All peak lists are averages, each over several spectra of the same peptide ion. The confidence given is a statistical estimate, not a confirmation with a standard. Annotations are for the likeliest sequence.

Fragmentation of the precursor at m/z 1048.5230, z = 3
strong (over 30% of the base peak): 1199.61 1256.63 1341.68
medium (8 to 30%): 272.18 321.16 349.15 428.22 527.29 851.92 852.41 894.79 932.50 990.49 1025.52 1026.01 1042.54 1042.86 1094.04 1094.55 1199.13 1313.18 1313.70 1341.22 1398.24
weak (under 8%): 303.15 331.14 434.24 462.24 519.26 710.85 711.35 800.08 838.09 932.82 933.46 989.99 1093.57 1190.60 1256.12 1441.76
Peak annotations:
mz,ion
710.85,y13^2
851.92,y16^2 +PAN
933.46,y17^2 +Y
989.99,y18^2 +L
1025.52,y19^2 +A
1094.04,y20^2 +H
1199.13,y22^2 +PI
1256.63,y23^2 +N(deam)
1313.18,y24^2 +L
1341.68,y25^2 +G
1398.24,y26^2 +I
349.15,b4
462.24,b5 +I
519.26,b6 +G
1094.55,b11
1441.76,b14 +ALY
932.50,y8-NH3
1190.60,y22-NH3^2
331.14,b4-H2O
321.16,a4
434.24,a5
1042.54,p-H2O^3
1042.86,p-NH3^3
711.35,y13^2+i
852.41,y16^2+i
990.49,y18^2+i
1313.70,y24^2+i
Hits:
  GGSFIGLN(deam)PIHALYPANPESASPYSPSSRR, high
PTMs: deamidation on N8
Formula: C140H211N39O44
Share of listed intensity explained: 64%
Bond coverage: 11 of 29
Organism: Escherichia coli

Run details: In terms of species, the sample is from Escherichia coli. Fragmentation method: HCD.